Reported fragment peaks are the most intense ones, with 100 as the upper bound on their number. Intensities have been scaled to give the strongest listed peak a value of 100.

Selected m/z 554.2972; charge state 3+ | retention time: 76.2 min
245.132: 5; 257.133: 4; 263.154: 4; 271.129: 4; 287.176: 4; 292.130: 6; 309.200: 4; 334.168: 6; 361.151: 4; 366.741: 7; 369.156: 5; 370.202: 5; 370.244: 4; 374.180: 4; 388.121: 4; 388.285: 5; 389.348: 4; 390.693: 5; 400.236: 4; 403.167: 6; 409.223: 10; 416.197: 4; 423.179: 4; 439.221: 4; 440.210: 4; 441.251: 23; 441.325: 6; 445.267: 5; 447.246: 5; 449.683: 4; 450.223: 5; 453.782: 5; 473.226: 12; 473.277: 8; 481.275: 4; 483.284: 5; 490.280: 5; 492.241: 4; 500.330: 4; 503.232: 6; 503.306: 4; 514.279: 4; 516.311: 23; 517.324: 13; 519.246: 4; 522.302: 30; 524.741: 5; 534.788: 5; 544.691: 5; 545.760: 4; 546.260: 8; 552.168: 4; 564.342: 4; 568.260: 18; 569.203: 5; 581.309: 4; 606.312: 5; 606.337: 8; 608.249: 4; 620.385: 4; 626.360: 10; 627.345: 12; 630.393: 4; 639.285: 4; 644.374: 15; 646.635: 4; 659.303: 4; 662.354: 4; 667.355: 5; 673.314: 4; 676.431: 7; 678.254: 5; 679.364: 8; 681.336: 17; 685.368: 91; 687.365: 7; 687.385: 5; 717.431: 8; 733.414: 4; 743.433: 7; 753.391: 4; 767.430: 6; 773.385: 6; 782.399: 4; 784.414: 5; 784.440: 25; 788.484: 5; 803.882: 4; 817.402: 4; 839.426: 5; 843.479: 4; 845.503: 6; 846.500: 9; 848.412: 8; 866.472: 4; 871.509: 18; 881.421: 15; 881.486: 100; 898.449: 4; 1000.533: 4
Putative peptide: FPPVTTFSGYLLYR
Probability: 90%
Modified residues: none
Formula: C82H117N17O20
Protein match: Multimerin-1 (MMRN1, Q13201)
Location: 1214-1227
Protein's organism: Homo sapiens
Measured neutral mass: 1659.870 Da
Order taken from the database: F1-P2, P3-V4, T5-S8, G9-Y10, L11-R14
Assigned peaks: 564.342 -> y4+, 784.440 -> y6+, 245.132 -> b2+, 441.251 -> b4+, 1000.533 -> y8-H2O+

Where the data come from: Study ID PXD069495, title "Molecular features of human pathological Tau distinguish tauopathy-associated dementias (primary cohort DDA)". Sample species: Homo sapiens. Sample conditions: material: cerebral cortex; clinical group: Alzheimer disease; extract: sarkosyl-insoluble fraction. The peptides come from proteins digested with trypsin. The instrument in this experiment was timsTOF Pro.